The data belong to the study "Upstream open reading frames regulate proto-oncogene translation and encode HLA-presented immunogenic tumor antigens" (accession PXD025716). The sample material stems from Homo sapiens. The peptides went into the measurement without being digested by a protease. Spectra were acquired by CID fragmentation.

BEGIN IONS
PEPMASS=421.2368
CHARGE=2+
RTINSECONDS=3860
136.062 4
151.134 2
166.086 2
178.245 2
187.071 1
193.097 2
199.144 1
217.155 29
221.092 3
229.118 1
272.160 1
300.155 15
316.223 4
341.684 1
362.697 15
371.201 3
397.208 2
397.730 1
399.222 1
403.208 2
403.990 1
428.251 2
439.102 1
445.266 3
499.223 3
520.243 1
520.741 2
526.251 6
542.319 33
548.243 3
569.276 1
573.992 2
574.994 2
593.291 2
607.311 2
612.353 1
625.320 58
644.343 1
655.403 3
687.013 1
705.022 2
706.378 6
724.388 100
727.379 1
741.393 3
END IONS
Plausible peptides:
- ADIPEVVV [secure]
Elemental formula: C38H64N8O13; Theoretical neutral mass: 840.4593 Da; Mass error: -0.3 ppm; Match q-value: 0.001; Precursor neutral mass: 840.459 Da; Order not fixed by the main ion series: A1-D2
Peak annotations:
217.155	y2
316.223	y3
445.266	y4
542.319	y5
655.403	y6
187.071	b2
300.155	b3
397.208	b4
526.251	b5
625.320	b6
724.388	b7
199.144	y2-18
607.311	b6-18
706.378	b7-18
272.160	a3
229.118	internal DI